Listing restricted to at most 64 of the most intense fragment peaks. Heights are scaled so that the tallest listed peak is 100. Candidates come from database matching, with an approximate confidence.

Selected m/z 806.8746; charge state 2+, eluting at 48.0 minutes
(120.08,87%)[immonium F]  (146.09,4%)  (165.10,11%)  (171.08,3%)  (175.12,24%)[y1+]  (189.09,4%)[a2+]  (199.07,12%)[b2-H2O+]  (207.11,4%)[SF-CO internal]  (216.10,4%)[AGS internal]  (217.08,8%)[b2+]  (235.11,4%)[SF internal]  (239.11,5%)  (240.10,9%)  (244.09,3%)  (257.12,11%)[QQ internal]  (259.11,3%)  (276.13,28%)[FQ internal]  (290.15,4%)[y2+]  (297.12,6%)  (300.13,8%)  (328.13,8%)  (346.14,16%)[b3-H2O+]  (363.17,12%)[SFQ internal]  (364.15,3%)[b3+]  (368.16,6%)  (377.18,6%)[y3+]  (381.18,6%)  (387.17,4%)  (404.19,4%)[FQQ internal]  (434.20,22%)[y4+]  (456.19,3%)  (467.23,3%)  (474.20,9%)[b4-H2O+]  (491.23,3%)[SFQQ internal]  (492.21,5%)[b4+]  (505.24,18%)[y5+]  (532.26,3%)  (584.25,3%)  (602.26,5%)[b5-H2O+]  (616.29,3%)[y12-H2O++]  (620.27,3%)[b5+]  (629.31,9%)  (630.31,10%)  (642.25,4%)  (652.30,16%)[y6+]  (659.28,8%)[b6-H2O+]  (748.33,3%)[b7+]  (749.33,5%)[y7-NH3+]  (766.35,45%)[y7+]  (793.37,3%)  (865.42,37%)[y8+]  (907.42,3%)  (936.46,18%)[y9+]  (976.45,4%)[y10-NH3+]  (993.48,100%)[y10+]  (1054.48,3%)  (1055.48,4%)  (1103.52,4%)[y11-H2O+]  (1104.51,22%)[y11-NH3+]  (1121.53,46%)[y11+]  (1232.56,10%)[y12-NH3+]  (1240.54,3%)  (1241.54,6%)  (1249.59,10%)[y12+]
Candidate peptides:
1. ESFQQGAVNFAGSDR (99%)
Precursor mass error: +4.3 ppm | Intensity explained: 83% | Backbone bonds with an ion: 13 of 14

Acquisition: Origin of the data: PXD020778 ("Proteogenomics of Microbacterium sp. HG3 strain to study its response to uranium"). The sample analysed here came from Microbacterium sp. Recorded for this sample: strain: HG3. Protease for the digest: trypsin. Run on Q Exactive HF.